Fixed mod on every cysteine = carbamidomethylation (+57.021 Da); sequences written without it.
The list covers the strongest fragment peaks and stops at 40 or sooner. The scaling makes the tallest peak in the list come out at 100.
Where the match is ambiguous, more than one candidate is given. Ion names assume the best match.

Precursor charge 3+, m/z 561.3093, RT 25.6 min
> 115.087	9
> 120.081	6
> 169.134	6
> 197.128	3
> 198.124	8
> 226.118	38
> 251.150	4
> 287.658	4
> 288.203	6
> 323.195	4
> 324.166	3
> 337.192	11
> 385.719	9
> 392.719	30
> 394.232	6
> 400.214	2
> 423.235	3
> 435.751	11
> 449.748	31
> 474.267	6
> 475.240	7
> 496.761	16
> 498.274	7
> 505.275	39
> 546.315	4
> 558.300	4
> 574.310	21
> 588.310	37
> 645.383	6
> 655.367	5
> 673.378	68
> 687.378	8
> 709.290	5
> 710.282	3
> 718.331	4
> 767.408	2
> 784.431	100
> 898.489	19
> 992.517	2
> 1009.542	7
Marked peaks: int. VP-CO at 169.134, int. VP at 197.128, int. PQ-CO at 198.124, int. PQ at 226.118, b2 at 251.150, b5++ at 287.658, y2 at 288.203, int. SHV at 324.166, b6++ at 337.192, b7++ at 385.719, y7++ at 392.719, int. SHVV at 423.235, b8++ at 449.748, y4 at 474.267, b4 at 475.240, y9-NH3++ at 496.761, b9++ at 498.274, y9++ at 505.275, a5 at 546.315, b5 at 574.310, y5 at 588.310, a6 at 645.383, b6-H2O at 655.367, b6 at 673.378, y6 at 687.378, y7-NH3 at 767.408, y7 at 784.431, b8 at 898.489, y9-NH3 at 992.517, y9 at 1009.542
Best match: LHSHVVPQPVNGEIR
Assignment confidence: very strong, 99%
Also possible: none found
Modified residues: none
Chemical formula: C74H120N24O21
Monoisotopic mass: 1680.9060 Da
Precursor error: +0.0 ppm
Intensity explained: 90%
Bond coverage: 10 of 14
Observed mass: 1680.906 Da
Residues the ladder does not order: L1-H2, S3-H4, G12-E13, I14-R15

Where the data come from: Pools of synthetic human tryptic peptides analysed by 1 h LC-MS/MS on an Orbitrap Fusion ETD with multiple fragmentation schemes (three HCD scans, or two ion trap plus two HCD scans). Sample details: run type: standard. For these spectra the fragmentation method was HCD. These are synthetic peptides, not a digest.